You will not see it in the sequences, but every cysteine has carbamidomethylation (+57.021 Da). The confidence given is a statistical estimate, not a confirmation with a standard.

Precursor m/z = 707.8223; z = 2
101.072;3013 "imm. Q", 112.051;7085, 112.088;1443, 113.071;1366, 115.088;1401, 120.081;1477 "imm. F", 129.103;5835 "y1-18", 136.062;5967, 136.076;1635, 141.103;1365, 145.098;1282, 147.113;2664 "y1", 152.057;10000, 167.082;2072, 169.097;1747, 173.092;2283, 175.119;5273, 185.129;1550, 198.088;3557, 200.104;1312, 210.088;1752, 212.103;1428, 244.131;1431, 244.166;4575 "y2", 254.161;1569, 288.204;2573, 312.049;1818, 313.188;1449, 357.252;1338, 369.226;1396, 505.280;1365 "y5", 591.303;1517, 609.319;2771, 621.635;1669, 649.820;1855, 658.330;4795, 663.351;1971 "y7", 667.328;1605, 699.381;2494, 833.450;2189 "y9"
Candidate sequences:
1. ASS(+79.97)AGQGLSAGGFPK 0.60
2. AS(+79.97)SAGQGLSAGGFPK 0.30
Organism: Neurospora crassa | Measured neutral mass: 1413.630 Da

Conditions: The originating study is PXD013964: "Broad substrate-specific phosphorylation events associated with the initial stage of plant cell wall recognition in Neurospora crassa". Sample organism: Neurospora crassa. Conditions of this sample: strain: FGSC 2489; genotype: wild type; medium: Vogel's salts, pre-grown on 2% sucrose; treatment: D-xylose; dose: 2 mM; time: 2 minute; extract: IMAC phosphopeptide enrichment. Enzymatic digestion was performed using trypsin. Acquisition was done on Q Exactive.